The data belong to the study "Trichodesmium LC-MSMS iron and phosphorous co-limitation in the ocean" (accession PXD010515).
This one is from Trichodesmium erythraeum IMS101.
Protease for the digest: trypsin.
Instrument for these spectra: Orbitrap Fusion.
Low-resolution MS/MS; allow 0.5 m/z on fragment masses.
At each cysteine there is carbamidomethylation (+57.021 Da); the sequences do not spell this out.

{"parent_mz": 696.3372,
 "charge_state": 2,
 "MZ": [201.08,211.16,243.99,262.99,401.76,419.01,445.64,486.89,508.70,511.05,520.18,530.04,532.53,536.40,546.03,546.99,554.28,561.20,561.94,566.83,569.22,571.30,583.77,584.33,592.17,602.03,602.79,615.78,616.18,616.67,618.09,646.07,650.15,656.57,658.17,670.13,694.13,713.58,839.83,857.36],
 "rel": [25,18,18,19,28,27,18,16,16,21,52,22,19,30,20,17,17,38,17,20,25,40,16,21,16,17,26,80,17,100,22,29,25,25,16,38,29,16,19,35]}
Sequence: DQSLASATELNDK (prob. 90%)
Theoretical neutral mass: 1390.6576 Da
Mass error: +1.6 ppm
Intensity explained: 6%
Protein match: Peptidase-like (Tery_3497, Q10YT7)
Organism: Trichodesmium erythraeum
Precursor neutral mass: 1390.660 Da
Order not fixed by the main ion series: D1-Q2, S3-T8, E9-K13
Explained peaks: b2+ = 243.99 | b6-H2O+ = 584.33 | y5+ = 618.09